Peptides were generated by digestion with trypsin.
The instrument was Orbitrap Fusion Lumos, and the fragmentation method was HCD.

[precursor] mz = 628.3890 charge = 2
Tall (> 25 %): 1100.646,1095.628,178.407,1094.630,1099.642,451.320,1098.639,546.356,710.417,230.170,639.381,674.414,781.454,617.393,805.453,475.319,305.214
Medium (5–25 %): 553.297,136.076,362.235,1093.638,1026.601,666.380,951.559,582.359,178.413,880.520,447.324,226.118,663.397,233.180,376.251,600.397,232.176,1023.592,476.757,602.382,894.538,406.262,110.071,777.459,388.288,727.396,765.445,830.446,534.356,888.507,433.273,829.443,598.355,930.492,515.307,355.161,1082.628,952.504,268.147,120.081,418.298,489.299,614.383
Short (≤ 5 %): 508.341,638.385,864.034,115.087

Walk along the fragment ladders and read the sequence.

Precursor (2+) at m/z 628.3890: neutral mass 1254.763 Da.

The y ladder begins at 19.018 (water plus a proton) and is read from the C-terminus:
y1 451.320: +432.302 = K(+304.21)
y2 582.359: +131.039 = M
y3 639.381: +57.022 = G
y4 710.417: +71.036 = A
y5 781.454: +71.037 = A
y6 894.538: +113.084 = L/I
End of the y ladder to MH+: 361.23 = G with the terminal +304.21

b series from the N-terminal end, starting value H+ (1.007):
b1 362.235: +361.228 = G with the terminal +304.21
b2 475.319: +113.084 = L/I
b3 546.356: +71.037 = A
b4 617.393: +71.037 = A
b5 674.414: +57.021 = G
b6 805.453: +131.039 = M
Step from the final b ion to the whole peptide (MH+ - H2O): 432.31 = K(+304.21)

This spectrum was matched to (+304.21)-GIAAGMK(+304.21), which has a computed mass of 1254.762 Da. The mass differences alone cannot distinguish L from I.

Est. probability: 99%
Annotation:
mz,ion
305.214,intact tag
362.235,b1
447.324,a2
451.320,y1
475.319,b2
546.356,b3
582.359,y2
617.393,b4
639.381,y3
674.414,b5
710.417,y4
777.459,a6
781.454,y5
805.453,b6
894.538,y6